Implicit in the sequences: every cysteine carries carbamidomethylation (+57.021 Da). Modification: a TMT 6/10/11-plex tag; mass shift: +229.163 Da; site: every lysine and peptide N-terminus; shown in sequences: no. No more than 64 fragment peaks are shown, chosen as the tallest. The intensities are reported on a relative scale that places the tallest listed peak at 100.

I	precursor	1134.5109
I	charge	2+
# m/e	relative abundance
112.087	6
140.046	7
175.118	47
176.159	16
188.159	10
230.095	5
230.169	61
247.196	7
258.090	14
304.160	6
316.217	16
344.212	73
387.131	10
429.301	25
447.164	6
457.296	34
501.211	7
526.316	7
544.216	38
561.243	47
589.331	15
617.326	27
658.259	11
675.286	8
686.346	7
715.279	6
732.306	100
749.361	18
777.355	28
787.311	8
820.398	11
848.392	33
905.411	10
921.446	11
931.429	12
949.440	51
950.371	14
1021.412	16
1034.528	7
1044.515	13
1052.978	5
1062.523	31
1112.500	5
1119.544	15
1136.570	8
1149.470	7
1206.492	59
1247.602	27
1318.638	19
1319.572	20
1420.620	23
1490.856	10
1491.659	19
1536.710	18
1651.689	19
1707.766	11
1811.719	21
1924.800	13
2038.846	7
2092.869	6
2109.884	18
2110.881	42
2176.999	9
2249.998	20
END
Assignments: y1 = 175.118, y2 = 304.160, y4 = 561.243, y5 = 675.286, y6 = 732.306, y7 = 950.371, y8 = 1021.412, y9 = 1149.470, y10 = 1206.492, y11 = 1319.572, y12 = 1420.620, y13 = 1491.659, y14 = 1651.689, y15 = 1811.719, y16 = 1924.800, b1 = 344.212, b2 = 457.296, b3 = 617.326, b4 = 777.355, b5 = 848.392, b6 = 949.440, b7 = 1062.523, b8 = 1119.544, b9 = 1247.602, b10 = 1318.638, b11 = 1536.710, b13 = 1707.766, y3-NH3 = 447.164, y4-NH3 = 544.216, y5-NH3 = 658.259, y6-NH3 = 715.279, b6-H2O = 931.429, b7-H2O = 1044.515, a1 = 316.217, a2 = 429.301, a3 = 589.331, a4 = 749.361, a5 = 820.398, a6 = 921.446, a7 = 1034.528, int PC-CO = 230.095, int PC = 258.090, int PCE = 387.131, immonium R-NH3 = 112.087, tag ion = 230.169
Sequence: NLCCATIGQAW[Dioxidation]GNPCER (very likely)
Mods: dioxidation on W11 | Elemental formula: C89[13C]4H147N28[15N]O31S3 | Precursor mass error: -0.5 ppm | Share of listed intensity explained: 84% | Backbone bonds with an ion: 15 of 16 | From protein: Uncharacterized protein (NEMVEDRAFT_v1g11770, A7SBY8) | Location: 24-40

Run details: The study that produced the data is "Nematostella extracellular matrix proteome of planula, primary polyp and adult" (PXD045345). Sample origin: Nematostella vectensis. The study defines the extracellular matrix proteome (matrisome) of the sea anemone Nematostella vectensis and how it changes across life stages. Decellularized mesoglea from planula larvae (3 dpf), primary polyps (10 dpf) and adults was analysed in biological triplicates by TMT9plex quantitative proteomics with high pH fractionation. Sample details: material: decellularized mesoglea (extracellular matrix). The sample was digested using trypsin. MS/MS acquired on Q Exactive.